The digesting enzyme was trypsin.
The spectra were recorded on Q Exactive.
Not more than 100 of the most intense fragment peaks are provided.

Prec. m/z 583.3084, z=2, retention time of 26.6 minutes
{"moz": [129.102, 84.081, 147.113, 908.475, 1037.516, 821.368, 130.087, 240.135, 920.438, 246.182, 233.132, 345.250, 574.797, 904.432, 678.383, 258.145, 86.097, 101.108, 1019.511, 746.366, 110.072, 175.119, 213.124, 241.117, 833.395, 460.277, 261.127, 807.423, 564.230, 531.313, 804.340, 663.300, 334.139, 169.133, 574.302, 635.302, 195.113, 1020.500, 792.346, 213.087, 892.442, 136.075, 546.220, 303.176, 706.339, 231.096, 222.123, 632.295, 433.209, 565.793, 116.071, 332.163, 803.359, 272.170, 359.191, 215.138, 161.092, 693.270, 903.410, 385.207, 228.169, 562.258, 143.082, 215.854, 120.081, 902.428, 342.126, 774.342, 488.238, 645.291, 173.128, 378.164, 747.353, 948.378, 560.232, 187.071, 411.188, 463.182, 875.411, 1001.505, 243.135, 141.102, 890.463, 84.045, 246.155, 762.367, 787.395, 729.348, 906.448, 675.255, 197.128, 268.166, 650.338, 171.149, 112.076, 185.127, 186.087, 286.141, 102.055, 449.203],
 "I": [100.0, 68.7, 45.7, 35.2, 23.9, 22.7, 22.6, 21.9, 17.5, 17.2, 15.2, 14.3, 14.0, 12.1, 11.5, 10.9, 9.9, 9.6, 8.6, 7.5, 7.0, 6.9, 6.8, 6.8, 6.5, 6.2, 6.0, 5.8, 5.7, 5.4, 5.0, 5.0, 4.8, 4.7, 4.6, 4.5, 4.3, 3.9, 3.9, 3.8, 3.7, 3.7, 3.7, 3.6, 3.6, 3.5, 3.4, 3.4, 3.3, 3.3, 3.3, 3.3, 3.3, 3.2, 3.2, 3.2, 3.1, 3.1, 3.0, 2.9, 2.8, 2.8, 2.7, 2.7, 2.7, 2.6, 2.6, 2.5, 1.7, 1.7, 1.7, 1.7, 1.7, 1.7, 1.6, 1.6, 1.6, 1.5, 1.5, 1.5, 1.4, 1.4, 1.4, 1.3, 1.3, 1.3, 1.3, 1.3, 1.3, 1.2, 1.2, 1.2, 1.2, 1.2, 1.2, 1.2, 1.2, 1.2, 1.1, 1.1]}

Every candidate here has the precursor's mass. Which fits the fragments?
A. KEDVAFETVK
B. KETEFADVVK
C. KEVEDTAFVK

Candidate B: KETEFADVVK. For the b and y ions, the match counts are 7 for A, 18 for B and 7 for C.

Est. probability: 0.99
Fragment assignments: 129.102: y1-H2O; 84.081: K-NH3 immonium; 147.113: y1; 908.475: y8; 1037.516: y9; 821.368: b7; 130.087: y1-NH3; 240.135: b2-H2O; 920.438: b8; 246.182: y2; 345.250: y3; 574.797: precursor-NH3++; 678.383: y6; 258.145: b2; 101.108: a1; 1019.511: b9; 241.117: b2-NH3; 460.277: y4; 807.423: y7; 531.313: y5; 804.340: b7-NH3; 334.139: internal-FAD; 574.302: precursor-H2O++; 635.302: b5; 1020.500: y9-NH3; 213.087: internal-ET-H2O; 892.442: a8; 706.339: b6; 231.096: internal-ET; 433.209: internal-FADV; 803.359: b7-H2O; 359.191: b3; 903.410: b8-NH3; 385.207: internal-ADVV; 228.169: y2-H2O; 120.081: F immonium; 902.428: b8-H2O; 488.238: b4; 378.164: internal-TEF; 187.071: internal-AD; 411.188: b7++; 463.182: internal-EFAD; 1001.505: b9-H2O; 890.463: y8-H2O; 84.045: E-H2O immonium; 286.141: internal-ADV; 102.055: E immonium; 449.203: internal-TEFA